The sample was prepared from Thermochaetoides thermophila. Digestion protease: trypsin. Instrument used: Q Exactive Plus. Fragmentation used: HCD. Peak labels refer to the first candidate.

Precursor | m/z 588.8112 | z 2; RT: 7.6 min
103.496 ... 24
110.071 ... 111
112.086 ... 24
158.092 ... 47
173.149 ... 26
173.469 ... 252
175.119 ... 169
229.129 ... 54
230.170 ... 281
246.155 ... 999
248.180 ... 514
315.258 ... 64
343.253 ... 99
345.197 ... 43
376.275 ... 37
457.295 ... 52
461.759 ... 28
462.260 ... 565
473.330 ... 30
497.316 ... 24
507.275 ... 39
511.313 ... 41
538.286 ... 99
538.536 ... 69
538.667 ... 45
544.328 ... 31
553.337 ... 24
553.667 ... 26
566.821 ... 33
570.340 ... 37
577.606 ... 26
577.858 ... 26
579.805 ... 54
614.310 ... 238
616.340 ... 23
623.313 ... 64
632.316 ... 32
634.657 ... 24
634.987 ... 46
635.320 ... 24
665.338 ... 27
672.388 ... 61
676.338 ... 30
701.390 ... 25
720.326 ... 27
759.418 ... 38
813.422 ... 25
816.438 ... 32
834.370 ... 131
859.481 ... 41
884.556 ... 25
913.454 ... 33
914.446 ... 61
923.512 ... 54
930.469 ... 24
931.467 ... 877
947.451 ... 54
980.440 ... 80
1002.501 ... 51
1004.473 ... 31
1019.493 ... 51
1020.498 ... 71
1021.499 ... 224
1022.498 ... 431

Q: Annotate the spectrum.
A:
175.119  y1+ +R
246.155  y2+ +A
720.326  y7+
834.370  y8+ +N
343.253  b1+ +[TMT6plex]-I
457.295  b2+ +N
544.328  b3+ +S
672.388  b4+ +Q
759.418  b5+ +S
816.438  b6+ +G
931.467  b7+ +D
1002.501  b8+ +A
158.092  y1-NH3+
229.129  y2-NH3+
913.454  b7-H2O+
914.446  b7-NH3+
315.258  a1+
579.805  precursor-H2O++
112.086  imm. R-NH3
230.170  tag ion

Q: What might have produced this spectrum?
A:
1) [TMT6plex]-INSQSGDAR	99%

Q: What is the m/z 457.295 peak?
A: Peak m/z 457.295 -> b2+: the first 2 residues (IN), charge 1+.

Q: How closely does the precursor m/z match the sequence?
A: Referenced to the computed m/z of 588.8122, the error is -1.6 ppm.